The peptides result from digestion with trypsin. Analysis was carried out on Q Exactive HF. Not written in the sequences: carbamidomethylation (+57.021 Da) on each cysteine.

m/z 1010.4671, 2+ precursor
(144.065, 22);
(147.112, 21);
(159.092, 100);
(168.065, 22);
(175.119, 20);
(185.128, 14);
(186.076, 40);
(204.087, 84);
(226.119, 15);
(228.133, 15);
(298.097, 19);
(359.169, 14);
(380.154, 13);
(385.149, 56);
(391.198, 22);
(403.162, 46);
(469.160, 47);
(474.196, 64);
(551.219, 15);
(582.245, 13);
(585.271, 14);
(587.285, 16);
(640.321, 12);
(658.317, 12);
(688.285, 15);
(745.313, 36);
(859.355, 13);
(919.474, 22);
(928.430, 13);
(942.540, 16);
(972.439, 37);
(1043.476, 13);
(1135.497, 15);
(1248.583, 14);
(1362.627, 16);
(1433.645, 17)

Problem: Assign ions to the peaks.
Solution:
159.092,imm W
185.128,int. AL
226.119,int. PQ
228.133,int. NL
298.097,int. HC
359.169,int. TWA
385.149,b3-18
391.198,y3
403.162,b3
469.160,int. GNHC
474.196,b4
551.219,y4
587.285,b5
640.321,b6-18
658.317,b6
688.285,y5
859.355,y7
972.439,y8
1135.497,y9
1248.583,y10
1362.627,y11
1433.645,y12

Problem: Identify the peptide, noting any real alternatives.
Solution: {"DTWALANLYIGNHCPQF": 0.90}

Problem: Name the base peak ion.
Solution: m/z 159.092 is assigned as imm W, that is, the immonium ion of tryptophan.

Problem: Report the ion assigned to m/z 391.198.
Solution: Ion: y3. m/z: 391.198. Corresponds to the last 3 residues (PQF), charge 1+.